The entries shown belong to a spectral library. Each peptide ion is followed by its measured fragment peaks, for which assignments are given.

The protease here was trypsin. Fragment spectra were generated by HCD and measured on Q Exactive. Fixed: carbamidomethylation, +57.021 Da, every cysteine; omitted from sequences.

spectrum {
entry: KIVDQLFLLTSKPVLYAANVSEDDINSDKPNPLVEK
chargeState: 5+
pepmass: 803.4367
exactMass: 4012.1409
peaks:
- 276.15;205 y2
- 310.21;151 internal PVL
- 332.11;33 internal SED
- 341.25;53 b3
- 343.16;42 internal VDQ
- 357.18;38 internal DQL
- 374.24;37 internal LFL
- 375.22;145 y3
- 385.21;33
- 429.12;31
- 438.31;61 internal KPVL
- 439.25;33 b4-NH3
- 447.13;179 internal SEDD
- 456.24;37 internal IVDQ
- 456.28;80 b4
- 473.27;58 internal PVLY
- 504.28;36
- 521.31;40 internal PNPLV
- 525.34;52
- 532.22;54
- 532.28;56
- 542.21;36
- 542.30;46
- 544.31;46 internal PVLYA
- 560.22;39
- 584.34;102 b5
- 585.36;167 y5
- 601.37;36
- 620.83;97 y11 2+
- 626.39;116
- 643.35;53
- 645.36;41
- 672.41;46
- 677.37;96 y12 2+
- 688.40;33
- 697.42;210 b6
- 714.39;57
- 716.40;41
- 734.88;83 y13 2+
- 735.39;107 y33 5+
- 738.77;33 b20 3+
- 739.47;48
- 759.44;33
- 789.45;72
- 791.98;87 b14 2+
- 792.40;194 y14 2+
- 792.48;94 b14 2+ iso1
- 796.45;297 y7
- 835.03;42
- 844.49;255 b7
- 847.91;55 y15-H2O 2+
- 848.52;301 b15 2+
- 852.55;46
- 856.92;236 y15 2+
- 860.49;73
- 861.45;96
- 862.46;110
- 891.43;35 y16-H2O 2+
- 891.93;86 y16-NH3 2+
- 900.43;1000 y16 2+
- 902.53;46
- 924.55;115 y8
- 930.05;132 b16 2+
- 930.56;194 b16 2+ iso1
- 931.53;51
- 944.52;43
- 949.97;152 y17 2+
- 956.56;39
- 957.57;324 b8
- 960.52;88
- 961.53;118
- 965.58;105 b17 2+
- 973.57;35
- 992.58;32 b18-NH3 2+
- 998.48;62 y18-NH3 2+
- 1001.09;89 b18 2+
- 1006.99;142 y18 2+
- 1025.54;46
- 1034.00;60 y19-NH3 2+
- 1039.58;64 y9
- 1042.51;89 y19 2+
- 1044.61;32
- 1045.56;46
- 1050.10;36
- 1058.11;112 b19 2+
- 1058.61;165 b19 2+ iso1
- 1069.52;51 y20-NH3 2+
- 1070.66;292 b9
- 1074.61;50
- 1075.51;39
- 1078.52;32
- 1126.61;91 y10
- 1151.55;32
- 1171.71;115 b10
- 1221.68;56
- 1223.63;32 y11-NH3
- 1240.64;161 y11
- 1258.74;53 b11
- 1376.77;35
- 1524.71;47
}
Confidence: very high